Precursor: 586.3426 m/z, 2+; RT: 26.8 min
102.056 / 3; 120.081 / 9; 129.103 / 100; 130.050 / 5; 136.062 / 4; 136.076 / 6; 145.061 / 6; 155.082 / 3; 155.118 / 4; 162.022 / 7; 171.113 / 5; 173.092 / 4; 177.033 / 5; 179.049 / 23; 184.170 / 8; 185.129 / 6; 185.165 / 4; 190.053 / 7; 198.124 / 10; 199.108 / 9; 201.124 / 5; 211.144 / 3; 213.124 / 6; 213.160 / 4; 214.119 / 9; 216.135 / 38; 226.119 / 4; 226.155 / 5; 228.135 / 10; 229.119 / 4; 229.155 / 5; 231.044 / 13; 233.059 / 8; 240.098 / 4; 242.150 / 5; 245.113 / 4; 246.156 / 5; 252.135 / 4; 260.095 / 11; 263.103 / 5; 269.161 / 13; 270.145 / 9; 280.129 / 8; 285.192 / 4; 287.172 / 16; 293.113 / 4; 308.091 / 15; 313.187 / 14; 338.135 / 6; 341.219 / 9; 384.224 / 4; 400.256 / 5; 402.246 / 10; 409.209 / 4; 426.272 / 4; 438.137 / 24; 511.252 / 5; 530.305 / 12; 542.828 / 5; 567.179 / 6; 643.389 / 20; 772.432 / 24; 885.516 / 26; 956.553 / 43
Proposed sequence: SKALELQGVRA [0.99]
PTMs: none
Molecular formula: C50H90N16O16
Precursor error: -1.2 ppm
Explained intensity: 37%
Backbone bonds with an ion: 8 of 10
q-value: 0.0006
From protein: Tetratricopeptide repeat protein 36 (Ttc36, Q8VBW8)
Neutral mass: 1170.671 Da
Residues the ladder does not order: G8-V9, R10-A11
Explained peaks:
102.056 / 3 [Imm-E]; 120.081 / 9 [n/a]; 129.103 / 100 [n/a]; 130.050 / 5 [n/a]; 136.062 / 4 [n/a]; 136.076 / 6 [n/a]; 145.061 / 6 [n/a]; 155.082 / 3 [n/a]; 155.118 / 4 [n/a]; 162.022 / 7 [n/a]; 171.113 / 5 [n/a]; 173.092 / 4 [n/a]; 177.033 / 5 [n/a]; 179.049 / 23 [n/a]; 184.170 / 8 [n/a]; 185.129 / 6 [n/a]; 185.165 / 4 [n/a]; 190.053 / 7 [n/a]; 198.124 / 10 [b2-H2O]; 199.108 / 9 [b2-NH3]; 201.124 / 5 [n/a]; 211.144 / 3 [n/a]; 213.124 / 6 [n/a]; 213.160 / 4 [n/a]; 214.119 / 9 [n/a]; 216.135 / 38 [b2]; 226.119 / 4 [n/a]; 226.155 / 5 [n/a]; 228.135 / 10 [n/a]; 229.119 / 4 [n/a]; 229.155 / 5 [n/a]; 231.044 / 13 [n/a]; 233.059 / 8 [n/a]; 240.098 / 4 [n/a]; 242.150 / 5 [n/a]; 245.113 / 4 [n/a]; 246.156 / 5 [y2]; 252.135 / 4 [n/a]; 260.095 / 11 [n/a]; 263.103 / 5 [n/a]; 269.161 / 13 [b3-H2O]; 270.145 / 9 [b3-NH3]; 280.129 / 8 [n/a]; 285.192 / 4 [n/a]; 287.172 / 16 [b3]; 293.113 / 4 [n/a]; 308.091 / 15 [n/a]; 313.187 / 14 [n/a]; 338.135 / 6 [n/a]; 341.219 / 9 [n/a]; 384.224 / 4 [n/a]; 400.256 / 5 [b4]; 402.246 / 10 [y4]; 409.209 / 4 [n/a]; 426.272 / 4 [n/a]; 438.137 / 24 [n/a]; 511.252 / 5 [n/a]; 530.305 / 12 [y5]; 542.828 / 5 [y10++]; 567.179 / 6 [n/a]; 643.389 / 20 [y6]; 772.432 / 24 [y7]; 885.516 / 26 [y8]; 956.553 / 43 [y9]

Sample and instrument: Source species: Mus musculus. Enzyme: none (no digestion step). Precursor fragmentation: HCD.